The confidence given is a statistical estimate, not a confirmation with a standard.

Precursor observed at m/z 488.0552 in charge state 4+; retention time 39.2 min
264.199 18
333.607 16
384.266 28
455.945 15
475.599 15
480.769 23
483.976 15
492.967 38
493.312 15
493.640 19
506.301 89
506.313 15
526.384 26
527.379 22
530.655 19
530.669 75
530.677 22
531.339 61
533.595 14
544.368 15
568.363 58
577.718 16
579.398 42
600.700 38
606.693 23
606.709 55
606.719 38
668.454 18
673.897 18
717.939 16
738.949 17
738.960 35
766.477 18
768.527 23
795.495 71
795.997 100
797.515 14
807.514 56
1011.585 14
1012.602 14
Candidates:
1. RKIKAAVEDPRVLLLDL (99%)
Modifications: none
Molecular formula: C88H157N25O24
Calculated monoisotopic mass: 1948.1833 Da
Mass error: +4.3 ppm
Explained intensity: 52%
Source protein: Dihydrolipoyllysine-residue succinyltransferase component of 2-oxoglutarate dehydrogenase complex, mitochondrial (Dlst, Q9D2G2)
Position in protein: 438-454
Organism: Mus musculus
Precursor neutral mass: 1948.192 Da
Labelled peaks: b(7)(2+) = 384.266; b(13)(3+) = 492.967; b(9)(2+) = 506.301; b(4) = 526.384; b(14)(3+) = 530.669; b(15)(3+) = 568.363; b(5)-H2O = 579.398; b(16)(3+) = 606.709; b(6) = 668.454; b(12)-NH3(2+) = 673.897; b(13)(2+) = 738.949; b(14)(2+) = 795.495; b(14)(2+) M+1 = 795.997; b(9) = 1011.585

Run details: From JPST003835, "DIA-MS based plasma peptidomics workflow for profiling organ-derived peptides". Origin (species): Mus musculus. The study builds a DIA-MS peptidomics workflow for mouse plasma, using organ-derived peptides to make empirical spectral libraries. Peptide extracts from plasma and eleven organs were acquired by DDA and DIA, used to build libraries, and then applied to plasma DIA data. Sample conditions: material: liver; extract: endogenous peptide extract. Protease digestion: not performed. Instrument of acquisition: timsTOF HT.